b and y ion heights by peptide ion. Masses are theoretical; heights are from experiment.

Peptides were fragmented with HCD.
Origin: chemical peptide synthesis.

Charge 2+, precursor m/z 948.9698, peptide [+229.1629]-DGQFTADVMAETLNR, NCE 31
* 175.119 -> 46 y1
* 289.162 -> 11 y2
* 345.197 -> 68 b1
* 402.219 -> 19 b2
* 503.294 -> 58 y4
* 530.277 -> 61 b3
* 632.336 -> 11 y5
* 677.346 -> 40 b4
* 703.373 -> 13 y6
* 778.393 -> 22 b5
* 834.414 -> 21 y7
* 849.430 -> 16 b6
* 933.482 -> 97 y8
* 964.457 -> 100 b7
* 1048.509 -> 13 y9
* 1063.526 -> 28 b8
* 1119.546 -> 15 y10
* 1194.566 -> 13 b9
* 1220.594 -> 14 y11
* 1367.662 -> 7 y12
* 1394.646 -> 6 b11
* 1552.742 -> 6 y14

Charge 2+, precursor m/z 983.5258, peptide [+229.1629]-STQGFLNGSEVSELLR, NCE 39
* 175.119 -> 100 y1
* 288.203 -> 15 y2
* 317.202 -> 63 b1
* 401.287 -> 45 y3
* 418.250 -> 43 b2
* 530.330 -> 8 y4
* 546.308 -> 42 b3
* 552.288 -> 4 y10^2
* 603.330 -> 48 b4
* 617.362 -> 13 y5
* 716.430 -> 29 y6
* 750.398 -> 59 b5
* 845.473 -> 8 y7
* 863.482 -> 32 b6
* 932.505 -> 8 y8
* 977.525 -> 21 b7
* 989.526 -> 20 y9
* 1034.547 -> 7 b8
* 1103.569 -> 23 y10
* 1121.579 -> 7 b9
* 1216.653 -> 17 y11
* 1250.621 -> 14 b10
* 1349.690 -> 5 b11
* 1363.722 -> 5 y12
* 1420.743 -> 19 y13
* 1436.722 -> 2 b12
* 1548.802 -> 7 y14
* 1565.765 -> 4 b13
* 1649.849 -> 5 y15
* 1678.849 -> 2 b14
* 1791.933 -> 4 b15

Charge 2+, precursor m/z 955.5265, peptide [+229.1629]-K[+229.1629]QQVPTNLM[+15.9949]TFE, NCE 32
* 148.060 -> 3 y1
* 295.129 -> 14 y2
* 396.177 -> 5 y3
* 543.212 -> 6 y4
* 570.861 -> 16 b6^2
* 587.428 -> 15 b1
* 627.882 -> 100 b7^2
* 656.296 -> 6 y5
* 684.424 -> 94 b8^2
* 715.487 -> 12 b2
* 757.942 -> 56 b9^2
* 808.466 -> 26 b10^2
* 843.545 -> 47 b3
* 882.000 -> 5 b11^2
* 942.614 -> 83 b4
* 968.439 -> 9 y8
* 1039.666 -> 1 b5
* 1140.714 -> 7 b6
* 1254.757 -> 15 b7
* 1367.841 -> 8 b8